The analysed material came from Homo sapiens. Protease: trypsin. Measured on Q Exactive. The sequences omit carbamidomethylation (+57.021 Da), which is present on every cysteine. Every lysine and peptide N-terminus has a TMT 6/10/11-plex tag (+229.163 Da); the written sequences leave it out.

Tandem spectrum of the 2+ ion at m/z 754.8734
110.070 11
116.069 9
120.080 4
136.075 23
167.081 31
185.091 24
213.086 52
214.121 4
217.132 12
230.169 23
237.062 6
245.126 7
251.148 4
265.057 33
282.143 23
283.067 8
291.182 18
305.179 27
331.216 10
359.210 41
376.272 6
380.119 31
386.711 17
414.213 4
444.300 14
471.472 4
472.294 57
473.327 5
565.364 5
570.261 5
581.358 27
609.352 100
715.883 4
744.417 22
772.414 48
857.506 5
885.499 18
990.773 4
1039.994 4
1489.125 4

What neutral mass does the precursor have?
Take the m/z, subtract 1.00728, multiply what remains by 2, and you get 1507.732 Da.

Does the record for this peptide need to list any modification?
Yes, as follows: phosphorylation on S9.

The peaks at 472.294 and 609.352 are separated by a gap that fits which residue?
Subtraction gives 137.058, which matches the residue mass of histidine (H) (137.059).

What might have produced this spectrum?
ELHYLPFPS[Phospho]P - 99%

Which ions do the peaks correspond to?
110.070,immonium H
116.069,y1+
120.080,immonium F
136.075,immonium Y
185.091,y2-H3PO4+
217.132,internal PF-CO
230.169,tag ion
245.126,internal PF
251.148,internal LH
265.057,y2-H2O+
282.143,y3-H3PO4+
283.067,y2+
331.216,a1+
359.210,b1+
380.119,y3+
414.213,internal LHY
444.300,a2+
472.294,b2+
581.358,a3+
609.352,b3+
744.417,a4+
772.414,b4+
857.506,a5+
885.499,b5+

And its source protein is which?
Melanoregulin (MREG, Q8N565), residues 205 to 214.

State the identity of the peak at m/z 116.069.
m/z 116.069 represents y1+, namely the last residue (P), charge 1+.